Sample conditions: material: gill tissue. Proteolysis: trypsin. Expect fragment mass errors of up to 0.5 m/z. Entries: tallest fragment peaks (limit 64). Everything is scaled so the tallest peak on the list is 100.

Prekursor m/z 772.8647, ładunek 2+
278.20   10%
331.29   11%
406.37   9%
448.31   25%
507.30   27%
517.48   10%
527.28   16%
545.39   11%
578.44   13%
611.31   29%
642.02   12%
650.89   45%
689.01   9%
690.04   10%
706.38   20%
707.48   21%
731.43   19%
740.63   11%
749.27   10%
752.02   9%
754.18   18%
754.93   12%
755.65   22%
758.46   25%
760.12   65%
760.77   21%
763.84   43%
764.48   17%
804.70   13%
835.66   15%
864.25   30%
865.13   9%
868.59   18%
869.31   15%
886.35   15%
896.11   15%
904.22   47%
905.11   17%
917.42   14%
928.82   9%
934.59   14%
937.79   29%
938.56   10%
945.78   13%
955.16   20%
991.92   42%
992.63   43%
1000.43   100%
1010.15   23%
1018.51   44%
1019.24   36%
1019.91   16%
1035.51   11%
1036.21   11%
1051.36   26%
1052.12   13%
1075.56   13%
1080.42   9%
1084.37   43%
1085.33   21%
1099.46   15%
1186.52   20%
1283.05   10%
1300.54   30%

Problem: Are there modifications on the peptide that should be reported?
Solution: No modification to report.

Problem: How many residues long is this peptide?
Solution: Number of residues: 12.

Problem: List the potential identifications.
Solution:
1. MLNSVNQFYWDK | 99%

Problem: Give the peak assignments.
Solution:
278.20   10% [unknown]
331.29   11% [a3]
406.37   9% [unknown]
448.31   25% [y3]
507.30   27% [unknown]
517.48   10% [unknown]
527.28   16% [b5-H2O]
545.39   11% [b5]
578.44   13% [unknown]
611.31   29% [y4]
642.02   12% [unknown]
650.89   45% [y10++]
689.01   9% [unknown]
690.04   10% [unknown]
706.38   20% [unknown]
707.48   21% [y11++]
731.43   19% [unknown]
740.63   11% [unknown]
749.27   10% [unknown]
752.02   9% [unknown]
754.18   18% [unknown]
754.93   12% [unknown]
755.65   22% [unknown]
758.46   25% [y5]
760.12   65% [unknown]
760.77   21% [unknown]
763.84   43% [precursor-H2O++]
764.48   17% [unknown]
804.70   13% [unknown]
835.66   15% [unknown]
864.25   30% [unknown]
865.13   9% [unknown]
868.59   18% [unknown]
869.31   15% [unknown]
886.35   15% [y6]
896.11   15% [unknown]
904.22   47% [unknown]
905.11   17% [unknown]
917.42   14% [b8-NH3]
928.82   9% [unknown]
934.59   14% [b8]
937.79   29% [unknown]
938.56   10% [unknown]
945.78   13% [unknown]
955.16   20% [unknown]
991.92   42% [unknown]
992.63   43% [unknown]
1000.43   100% [y7]
1010.15   23% [unknown]
1018.51   44% [unknown]
1019.24   36% [unknown]
1019.91   16% [unknown]
1035.51   11% [unknown]
1036.21   11% [unknown]
1051.36   26% [unknown]
1052.12   13% [unknown]
1075.56   13% [unknown]
1080.42   9% [b9-NH3]
1084.37   43% [unknown]
1085.33   21% [unknown]
1099.46   15% [y8]
1186.52   20% [y9]
1283.05   10% [unknown]
1300.54   30% [y10]

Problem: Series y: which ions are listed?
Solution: y3, y4, y5, y6, y7, y8, y9, y10 and y11.

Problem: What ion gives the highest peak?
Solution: m/z 1000.43, ion y7, the last 7 residues (NQFYWDK), charge 1+.

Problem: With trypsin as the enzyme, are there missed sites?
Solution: No missed cleavages.

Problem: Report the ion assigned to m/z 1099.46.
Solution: m/z 1099.46 is labelled y8, which refers to the last 8 residues (VNQFYWDK), charge 1+.